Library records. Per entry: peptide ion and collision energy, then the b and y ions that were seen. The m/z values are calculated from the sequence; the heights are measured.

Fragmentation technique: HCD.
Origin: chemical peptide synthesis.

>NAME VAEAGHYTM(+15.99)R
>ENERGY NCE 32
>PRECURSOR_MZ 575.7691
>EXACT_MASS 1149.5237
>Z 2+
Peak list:
1) 171.113 | 83 b2
2) 175.119 | 13 y1
3) 300.155 | 44 b3
4) 322.154 | 4 y2
5) 362.166 | 34 y5^2
6) 371.193 | 8 b4
7) 390.677 | 27 y6^2
8) 423.202 | 23 y3
9) 426.195 | 53 y7^2
10) 428.214 | 3 b5
11) 490.716 | 53 y8^2
12) 526.235 | 100 y9^2
13) 565.273 | 16 b6
14) 586.265 | 44 y4
15) 723.324 | 24 y5
16) 728.336 | 6 b7
17) 780.346 | 55 y6
18) 829.384 | 2 b8
19) 851.383 | 39 y7
20) 976.419 | 1 b9
21) 980.425 | 32 y8
22) 1051.463 | 11 y9
END

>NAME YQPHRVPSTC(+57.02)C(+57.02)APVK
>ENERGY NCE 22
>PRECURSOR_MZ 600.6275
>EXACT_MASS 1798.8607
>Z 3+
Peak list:
1) 147.113 | 1 y1
2) 292.129 | 25 b2
3) 343.234 | 1 y3
4) 391.209 | 1 b6^2
5) 510.236 | 1 y9^2
6) 533.775 | 1 b9^2
7) 559.770 | 1 y10^2
8) 637.821 | 1 y11^2
9) 706.350 | 2 y12^2
10) 729.324 | 1 b12^2
11) 754.877 | 100 y13^2
12) 777.851 | 1 b13^2
13) 781.410 | 1 b6
14) 827.385 | 1 b14^2
15) 1019.465 | 1 y9
END

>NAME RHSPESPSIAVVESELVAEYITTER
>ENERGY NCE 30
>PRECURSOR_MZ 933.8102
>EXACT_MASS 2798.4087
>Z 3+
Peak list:
1) 175.119 | 26 y1
2) 496.251 | 19 b9^2
3) 506.257 | 14 y4
4) 531.770 | 100 b10^2
5) 581.304 | 57 b11^2
6) 619.341 | 17 y5
7) 630.838 | 46 b12^2
8) 695.360 | 14 b13^2
9) 738.876 | 16 b14^2
10) 782.404 | 21 y6
11) 803.397 | 42 b15^2
12) 859.939 | 19 b16^2
13) 909.473 | 17 b17^2
14) 911.447 | 23 y7
15) 982.484 | 100 y8
16) 991.496 | 15 b9
17) 1062.533 | 41 b10
18) 1081.552 | 77 y9
19) 1161.589 | 43 y21^2
20) 1161.601 | 43 b11
21) 1194.636 | 19 y10
22) 1410.711 | 19 y12
END